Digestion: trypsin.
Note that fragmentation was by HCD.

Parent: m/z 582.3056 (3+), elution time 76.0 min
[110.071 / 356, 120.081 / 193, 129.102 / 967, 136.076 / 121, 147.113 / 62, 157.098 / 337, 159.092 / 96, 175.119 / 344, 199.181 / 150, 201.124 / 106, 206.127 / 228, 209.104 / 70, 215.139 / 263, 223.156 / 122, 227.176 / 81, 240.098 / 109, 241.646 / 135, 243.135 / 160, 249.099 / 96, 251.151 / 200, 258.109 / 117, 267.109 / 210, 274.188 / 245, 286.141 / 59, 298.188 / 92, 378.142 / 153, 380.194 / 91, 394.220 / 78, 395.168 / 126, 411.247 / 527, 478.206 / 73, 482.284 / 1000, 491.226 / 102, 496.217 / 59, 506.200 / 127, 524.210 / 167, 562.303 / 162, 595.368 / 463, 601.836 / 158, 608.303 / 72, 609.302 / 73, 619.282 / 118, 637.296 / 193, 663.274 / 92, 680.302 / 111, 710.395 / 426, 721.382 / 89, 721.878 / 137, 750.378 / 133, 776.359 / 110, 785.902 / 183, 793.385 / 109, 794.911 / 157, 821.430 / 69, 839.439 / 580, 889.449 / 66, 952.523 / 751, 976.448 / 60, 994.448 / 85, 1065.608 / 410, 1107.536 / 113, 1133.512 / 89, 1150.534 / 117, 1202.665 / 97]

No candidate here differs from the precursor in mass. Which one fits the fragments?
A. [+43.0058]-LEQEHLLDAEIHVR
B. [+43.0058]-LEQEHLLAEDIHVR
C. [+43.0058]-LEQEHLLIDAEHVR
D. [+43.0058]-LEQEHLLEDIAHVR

D. Matched fragment ions of the b and y series: 15 for A, 15 for B, 15 for C and 21 for D.

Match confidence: 0.99
What each peak is: immonium H at 110.071; a1 at 129.102; b1 at 157.098; y1 at 175.119; internal LL-CO at 199.181; y3 2+ at 206.127; internal AH at 209.104; internal LE-CO at 215.139; internal HL-CO at 223.156; internal LL at 227.176; internal EQ-H2O at 240.098; y4 2+ at 241.646; internal LE at 243.135; internal EH-H2O at 249.099; internal HL at 251.151; internal EQ at 258.109; internal EH at 267.109; y2 at 274.188; b2 at 286.141; y5 2+ at 298.188; internal EHL at 380.194; y3-NH3 at 394.220; internal QEH at 395.168; y3 at 411.247; y4 at 482.284; internal EQEH at 524.210; y5 at 595.368; y10 2+ at 601.836; b5-NH3 at 663.274; b5 at 680.302; y6 at 710.395; y12-H2O 2+ at 721.382; y12-NH3 2+ at 721.878; b6-NH3 at 776.359; b13 2+ at 785.902; b6 at 793.385; y13 2+ at 794.911; y7-H2O at 821.430; y7 at 839.439; b7-NH3 at 889.449; y8 at 952.523; y9 at 1065.608; b9-NH3 at 1133.512; b9 at 1150.534; y10 at 1202.665